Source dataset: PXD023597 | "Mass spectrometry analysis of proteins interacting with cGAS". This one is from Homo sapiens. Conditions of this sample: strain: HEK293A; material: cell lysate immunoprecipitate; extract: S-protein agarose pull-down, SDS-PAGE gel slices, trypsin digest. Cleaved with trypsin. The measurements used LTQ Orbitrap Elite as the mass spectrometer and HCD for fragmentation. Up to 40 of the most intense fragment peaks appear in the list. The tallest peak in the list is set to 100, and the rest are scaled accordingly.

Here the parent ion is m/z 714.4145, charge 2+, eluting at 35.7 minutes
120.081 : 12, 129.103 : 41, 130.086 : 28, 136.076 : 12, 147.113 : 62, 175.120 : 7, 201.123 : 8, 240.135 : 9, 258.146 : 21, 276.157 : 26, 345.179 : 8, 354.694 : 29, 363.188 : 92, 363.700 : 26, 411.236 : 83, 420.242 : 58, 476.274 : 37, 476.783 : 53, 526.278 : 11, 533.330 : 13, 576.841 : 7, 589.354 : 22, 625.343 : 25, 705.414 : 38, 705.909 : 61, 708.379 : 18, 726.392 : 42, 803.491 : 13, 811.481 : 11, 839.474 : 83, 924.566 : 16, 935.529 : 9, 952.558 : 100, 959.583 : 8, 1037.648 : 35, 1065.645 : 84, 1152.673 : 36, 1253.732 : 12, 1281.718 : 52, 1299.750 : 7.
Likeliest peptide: RGGSPAVTLLISEK
Confidence: 99%
Molecular formula: C62H110N18O20; Calculated monoisotopic mass: 1426.8144 Da; Precursor error: +0.0 ppm; Explained intensity: 96%; Bonds covered: 8 of 13; Protein match: Cyclic GMP-AMP synthase (CGAS, Q8N884); Protein positions: 302-315; Protein's organism: Homo sapiens; Observed mass: 1426.814 Da; Order not shown by the fragments: R1-A6
Peak labels:
mz,ion
129.103,y1-18
130.086,y1-17
147.113,y1
201.123,int VT
258.146,y2-18
276.157,y2
345.179,y3-18
354.694,b8-18^2
363.188,y3
363.700,b8^2
411.236,b9-18^2
420.242,b9^2
476.274,y4
476.783,b10^2
526.278,b6
533.330,b11^2
576.841,b12^2
589.354,y5
625.343,b7
705.414,precursor-18^2
705.909,precursor-17^2
708.379,b8-18
726.392,b8
803.491,y7
811.481,a9
839.474,b9
924.566,a10
935.529,b10-17
952.558,b10
1037.648,a11
1065.645,b11
1152.673,b12
1253.732,a13
1281.718,b13